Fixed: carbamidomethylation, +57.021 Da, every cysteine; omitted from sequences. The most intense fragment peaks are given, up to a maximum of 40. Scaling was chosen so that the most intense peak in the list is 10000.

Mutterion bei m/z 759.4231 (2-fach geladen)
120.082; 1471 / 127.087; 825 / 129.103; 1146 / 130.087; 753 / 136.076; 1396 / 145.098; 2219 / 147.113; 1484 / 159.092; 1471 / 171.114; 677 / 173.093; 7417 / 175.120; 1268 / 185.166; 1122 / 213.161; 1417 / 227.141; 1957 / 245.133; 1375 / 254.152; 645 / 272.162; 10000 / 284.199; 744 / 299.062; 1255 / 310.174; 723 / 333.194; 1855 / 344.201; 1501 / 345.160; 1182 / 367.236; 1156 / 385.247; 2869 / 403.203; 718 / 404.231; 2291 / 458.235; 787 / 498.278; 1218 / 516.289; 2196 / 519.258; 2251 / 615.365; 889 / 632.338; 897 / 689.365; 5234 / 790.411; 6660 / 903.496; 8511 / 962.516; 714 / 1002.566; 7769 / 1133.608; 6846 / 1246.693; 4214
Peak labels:
147.113  y1 +K
333.194  y2 +W
404.231  y3 +A
519.258  y4 +D
632.338  y5 +L
689.365  y6 +G
790.411  y7 +T
903.496  y8 +L
1002.566  y9 +V
1133.608  y10 +M
1246.693  y11 +L
173.093  b2 +TA
272.162  b3 +V
385.247  b4 +L
516.289  b5 +M
129.103  y1-H2O
130.087  y1-NH3
254.152  b3-H2O
367.236  b4-H2O
498.278  b5-H2O
145.098  a2
171.114  AV internal
185.166  VL-CO internal
213.161  VL internal
245.133  LM internal
284.199  AVL internal
344.201  VLM internal
159.092  W immonium
Peptide candidates:
1. TAVLMVLTGLDAWK | confident, 99%
Mods: none | Formula: C70H116N16O19S | Mass error: -0.5 ppm | Cleavages seen: 12 of 13 | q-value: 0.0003

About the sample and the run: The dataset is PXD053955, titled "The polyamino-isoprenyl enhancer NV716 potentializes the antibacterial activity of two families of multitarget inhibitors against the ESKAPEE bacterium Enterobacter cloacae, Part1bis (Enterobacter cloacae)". The biological material was derived from Enterobacter cloacae. Proteolysis was carried out with trypsin. Instrument: Q Exactive Plus. Multiply charged fragments may be listed at their singly charged m/z, since the data were charge-deconvoluted.